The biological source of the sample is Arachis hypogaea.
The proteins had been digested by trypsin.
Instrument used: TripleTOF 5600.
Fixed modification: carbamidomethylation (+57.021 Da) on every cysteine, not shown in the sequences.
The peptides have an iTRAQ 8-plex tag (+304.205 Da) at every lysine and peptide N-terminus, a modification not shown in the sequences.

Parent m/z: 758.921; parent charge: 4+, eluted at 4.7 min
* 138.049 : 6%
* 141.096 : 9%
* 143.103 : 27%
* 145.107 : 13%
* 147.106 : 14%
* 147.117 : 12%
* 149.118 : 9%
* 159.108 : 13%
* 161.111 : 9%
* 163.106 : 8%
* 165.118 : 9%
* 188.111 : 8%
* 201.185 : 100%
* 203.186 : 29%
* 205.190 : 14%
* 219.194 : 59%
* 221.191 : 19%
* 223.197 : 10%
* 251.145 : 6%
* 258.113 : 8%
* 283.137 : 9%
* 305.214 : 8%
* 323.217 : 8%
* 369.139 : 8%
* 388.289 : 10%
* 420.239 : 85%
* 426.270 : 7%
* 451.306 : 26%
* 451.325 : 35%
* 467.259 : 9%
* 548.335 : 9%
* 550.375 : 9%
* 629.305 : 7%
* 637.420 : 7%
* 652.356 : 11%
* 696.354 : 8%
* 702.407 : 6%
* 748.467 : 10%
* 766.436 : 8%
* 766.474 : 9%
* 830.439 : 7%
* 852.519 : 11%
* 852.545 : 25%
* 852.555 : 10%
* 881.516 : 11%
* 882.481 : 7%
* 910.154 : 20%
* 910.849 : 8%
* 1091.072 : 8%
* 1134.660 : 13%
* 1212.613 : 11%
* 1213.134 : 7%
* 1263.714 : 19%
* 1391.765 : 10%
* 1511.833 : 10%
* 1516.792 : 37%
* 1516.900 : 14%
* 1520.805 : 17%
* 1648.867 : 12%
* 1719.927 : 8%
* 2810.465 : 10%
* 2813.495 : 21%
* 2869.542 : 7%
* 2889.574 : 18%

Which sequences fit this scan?
DKPGQEQEQAKDESVK (confidence 99%)

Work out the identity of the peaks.
int PGQ at 283.137; cleaved tag at 305.214; b(1) at 420.239; y(1) at 451.325; y(3) at 637.420; y(4) at 766.474; b(2) at 852.545; y(14)²⁺ at 1091.072; b(5) at 1134.660; b(6) at 1263.714; b(7) at 1391.765; b(8) at 1520.805; b(9) at 1648.867; b(10) at 1719.927